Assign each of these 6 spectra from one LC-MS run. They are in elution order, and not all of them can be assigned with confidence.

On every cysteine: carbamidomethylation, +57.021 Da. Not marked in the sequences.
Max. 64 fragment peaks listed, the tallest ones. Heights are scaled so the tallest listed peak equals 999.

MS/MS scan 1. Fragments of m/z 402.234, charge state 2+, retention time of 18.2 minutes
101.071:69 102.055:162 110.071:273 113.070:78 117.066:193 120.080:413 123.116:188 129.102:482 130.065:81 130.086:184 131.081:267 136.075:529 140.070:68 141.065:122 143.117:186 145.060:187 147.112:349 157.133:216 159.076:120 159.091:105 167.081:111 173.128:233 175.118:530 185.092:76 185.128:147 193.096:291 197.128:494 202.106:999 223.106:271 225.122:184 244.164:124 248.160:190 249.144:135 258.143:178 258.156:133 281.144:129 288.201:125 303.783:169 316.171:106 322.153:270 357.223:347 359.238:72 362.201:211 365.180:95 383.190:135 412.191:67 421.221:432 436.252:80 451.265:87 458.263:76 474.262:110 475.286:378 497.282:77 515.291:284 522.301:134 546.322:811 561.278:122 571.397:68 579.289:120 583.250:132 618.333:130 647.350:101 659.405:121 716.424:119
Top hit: SGLALNTK
Confidence: 99%
Explained intensity: 26% | Precursor neutral mass: 802.453 Da | Residues the ladder does not order: none
What each peak is:
101.071 69 unknown
102.055 162 unknown
110.071 273 unknown
113.070 78 unknown
117.066 193 a2
120.080 413 unknown
123.116 188 unknown
129.102 482 y1-H2O
130.065 81 unknown
130.086 184 y1-NH3
131.081 267 unknown
136.075 529 unknown
140.070 68 unknown
141.065 122 unknown
143.117 186 unknown
145.060 187 b2
147.112 349 y1
157.133 216 unknown
159.076 120 unknown
159.091 105 unknown
167.081 111 unknown
173.128 233 unknown
175.118 530 unknown
185.092 76 unknown
185.128 147 unknown
193.096 291 unknown
197.128 494 unknown
202.106 999 unknown
223.106 271 unknown
225.122 184 unknown
244.164 124 unknown
248.160 190 y2
249.144 135 unknown
258.143 178 b3
258.156 133 unknown
281.144 129 unknown
288.201 125 unknown
303.783 169 unknown
316.171 106 unknown
322.153 270 unknown
357.223 347 unknown
359.238 72 unknown
362.201 211 y3
365.180 95 unknown
383.190 135 unknown
412.191 67 unknown
421.221 432 unknown
436.252 80 unknown
451.265 87 unknown
458.263 76 y4-NH3
474.262 110 unknown
475.286 378 y4
497.282 77 unknown
515.291 284 unknown
522.301 134 unknown
546.322 811 y5
561.278 122 unknown
571.397 68 unknown
579.289 120 unknown
583.250 132 unknown
618.333 130 unknown
647.350 101 unknown
659.405 121 y6
716.424 119 y7

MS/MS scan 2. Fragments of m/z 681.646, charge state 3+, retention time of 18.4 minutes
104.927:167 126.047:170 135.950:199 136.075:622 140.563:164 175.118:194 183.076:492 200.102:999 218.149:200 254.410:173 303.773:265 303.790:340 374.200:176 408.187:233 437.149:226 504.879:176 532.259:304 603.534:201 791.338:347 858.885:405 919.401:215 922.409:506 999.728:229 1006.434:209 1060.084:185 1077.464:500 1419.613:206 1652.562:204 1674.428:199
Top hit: AQAGPAQDQVASQSGDHYGR
Confidence: 90%
Explained intensity: 57% | Precursor neutral mass: 2041.916 Da | Residues the ladder does not order: A1-Q2, A3-Q7, D8-V10, S14-D16, H17-G19
What each peak is:
104.927 167 unknown
126.047 170 unknown
135.950 199 unknown
136.075 622 imm Y
140.563 164 unknown
175.118 194 y1
183.076 492 b2-NH3
200.102 999 b2
218.149 200 unknown
254.410 173 unknown
303.773 265 unknown
303.790 340 unknown
374.200 176 unknown
408.187 233 b5-NH3
437.149 226 unknown
504.879 176 unknown
532.259 304 y4
603.534 201 unknown
791.338 347 y7
858.885 405 unknown
919.401 215 y8
922.409 506 y18 2+
999.728 229 unknown
1006.434 209 y9
1060.084 185 unknown
1077.464 500 y10
1419.613 206 y13
1652.562 204 unknown
1674.428 199 unknown

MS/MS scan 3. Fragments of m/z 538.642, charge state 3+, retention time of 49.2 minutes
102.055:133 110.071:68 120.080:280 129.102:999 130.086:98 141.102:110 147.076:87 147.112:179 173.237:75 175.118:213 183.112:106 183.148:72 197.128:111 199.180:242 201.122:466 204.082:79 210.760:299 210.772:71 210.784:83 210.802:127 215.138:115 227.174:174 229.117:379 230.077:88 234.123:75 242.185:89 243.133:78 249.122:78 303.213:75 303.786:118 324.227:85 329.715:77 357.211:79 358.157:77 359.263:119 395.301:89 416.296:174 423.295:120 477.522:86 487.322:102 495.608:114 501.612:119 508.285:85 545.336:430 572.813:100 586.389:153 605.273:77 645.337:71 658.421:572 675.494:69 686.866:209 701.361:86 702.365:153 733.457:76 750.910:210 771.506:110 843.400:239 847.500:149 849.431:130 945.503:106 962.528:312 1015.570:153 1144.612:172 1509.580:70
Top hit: unidentified
Precursor neutral mass: 1612.904 Da

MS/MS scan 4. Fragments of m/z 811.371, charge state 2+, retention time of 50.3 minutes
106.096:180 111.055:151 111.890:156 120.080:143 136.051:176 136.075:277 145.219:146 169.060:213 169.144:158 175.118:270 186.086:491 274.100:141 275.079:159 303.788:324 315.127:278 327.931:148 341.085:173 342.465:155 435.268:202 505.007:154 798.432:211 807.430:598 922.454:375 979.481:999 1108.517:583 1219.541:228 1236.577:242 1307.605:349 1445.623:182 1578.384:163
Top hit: GQEAQEGN[Deamidated]GSLDFLR
Confidence: 99%
Explained intensity: 62% | Precursor neutral mass: 1620.727 Da | Residues the ladder does not order: G1-Q2, G9-D12, F13-L14
What each peak is:
106.096 180 unknown
111.055 151 unknown
111.890 156 unknown
120.080 143 imm F
136.051 176 unknown
136.075 277 unknown
145.219 146 unknown
169.060 213 b2-NH3
169.144 158 unknown
175.118 270 y1
186.086 491 b2
274.100 141 unknown
275.079 159 unknown
303.788 324 unknown
315.127 278 b3
327.931 148 unknown
341.085 173 unknown
342.465 155 unknown
435.268 202 y3
505.007 154 unknown
798.432 211 unknown
807.430 598 y7
922.454 375 y8
979.481 999 y9
1108.517 583 y10
1219.541 228 y11-NH3
1236.577 242 y11
1307.605 349 y12
1445.623 182 unknown
1578.384 163 unknown

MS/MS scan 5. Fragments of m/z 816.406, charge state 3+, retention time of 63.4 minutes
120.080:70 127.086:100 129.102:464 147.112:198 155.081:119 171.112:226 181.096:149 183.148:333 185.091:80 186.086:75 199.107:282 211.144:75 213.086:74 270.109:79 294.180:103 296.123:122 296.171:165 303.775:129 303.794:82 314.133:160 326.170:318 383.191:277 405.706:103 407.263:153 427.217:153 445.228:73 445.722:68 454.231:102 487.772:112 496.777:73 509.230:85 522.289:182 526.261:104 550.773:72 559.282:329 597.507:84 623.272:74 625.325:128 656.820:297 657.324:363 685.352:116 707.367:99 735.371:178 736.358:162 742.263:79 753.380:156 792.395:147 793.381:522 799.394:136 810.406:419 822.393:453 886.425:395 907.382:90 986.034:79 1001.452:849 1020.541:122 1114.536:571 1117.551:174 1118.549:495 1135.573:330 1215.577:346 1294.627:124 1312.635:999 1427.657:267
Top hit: QGKPN[Deamidated]GGLGPIDPTIDSNYDFLK
Confidence: 95%
Explained intensity: 88% | Precursor neutral mass: 2446.196 Da | Residues the ladder does not order: Q1-G2, K3-N5, G6-L8, F21-L22
What each peak is:
120.080 70 imm F
127.086 100 int GP-CO
129.102 464 y1-H2O
147.112 198 y1
155.081 119 int GP
171.112 226 int GL
181.096 149 int PT-H2O
183.148 333 int PI-CO
185.091 80 int PN[Deamidated]-CO
186.086 75 b2
199.107 282 int PT
211.144 75 int PI
213.086 74 int PN[Deamidated]
270.109 79 int PN[Deamidated]G
294.180 103 unknown
296.123 122 int DPT-H2O
296.171 165 b3-H2O
303.775 129 unknown
303.794 82 unknown
314.133 160 int DPT
326.170 318 int PID
383.191 277 int GPID
405.706 103 b9 2+
407.263 153 y3
427.217 153 int IDPT
445.228 73 b10-H2O 2+
445.722 68 b10-NH3 2+
454.231 102 b10 2+
487.772 112 unknown
496.777 73 unknown
509.230 85 b5-NH3
522.289 182 y4
526.261 104 b5
550.773 72 unknown
559.282 329 b12-H2O 2+
597.507 84 unknown
623.272 74 b7-NH3
625.325 128 unknown
656.820 297 y11 2+
657.324 363 y11 2+ M+1
685.352 116 y5
707.367 99 unknown
735.371 178 b8-H2O
736.358 162 b8-NH3
742.263 79 unknown
753.380 156 b8
792.395 147 b9-H2O
793.381 522 b9-NH3
799.394 136 y6
810.406 419 b9
822.393 453 unknown
886.425 395 y7
907.382 90 unknown
986.034 79 unknown
1001.452 849 y8
1020.541 122 b11
1114.536 571 y9
1117.551 174 b12-H2O
1118.549 495 b12-NH3
1135.573 330 b12
1215.577 346 y10
1294.627 124 y11-H2O
1312.635 999 y11
1427.657 267 y12

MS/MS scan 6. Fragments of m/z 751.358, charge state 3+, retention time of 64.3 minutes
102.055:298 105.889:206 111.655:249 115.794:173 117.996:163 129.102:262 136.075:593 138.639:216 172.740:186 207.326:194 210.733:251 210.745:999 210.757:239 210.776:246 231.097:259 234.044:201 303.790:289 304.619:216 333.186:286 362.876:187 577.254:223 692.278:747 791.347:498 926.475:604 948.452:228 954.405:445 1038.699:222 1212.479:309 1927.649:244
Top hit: TELKPDELIEEYVDEDGTR via the M+1 peak
Confidence: 90%
Explained intensity: 46% | Precursor neutral mass: 2251.052 Da (M+1 peak) | Residues the ladder does not order: T1-E2, L3-L8, E15-D16, G17-R19
What each peak is:
102.055 298 imm E
105.889 206 unknown
111.655 249 unknown
115.794 173 unknown
117.996 163 unknown
129.102 262 unknown
136.075 593 imm Y
138.639 216 unknown
172.740 186 unknown
207.326 194 unknown
210.733 251 unknown
210.745 999 unknown
210.757 239 unknown
210.776 246 unknown
231.097 259 b2
234.044 201 unknown
303.790 289 unknown
304.619 216 unknown
333.186 286 y3
362.876 187 unknown
577.254 223 y5
692.278 747 y6
791.347 498 y7
926.475 604 b8
948.452 228 unknown
954.405 445 y8
1038.699 222 unknown
1212.479 309 y10
1927.649 244 unknown

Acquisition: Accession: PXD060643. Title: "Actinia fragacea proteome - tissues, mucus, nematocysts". The material is from Actinia fragacea. Conditions of this sample: extract: SDT buffer protein extract, trypsin digest. The protease used was trypsin. The peptide ions were fragmented by HCD; the mass spectrometer was Q Exactive HF.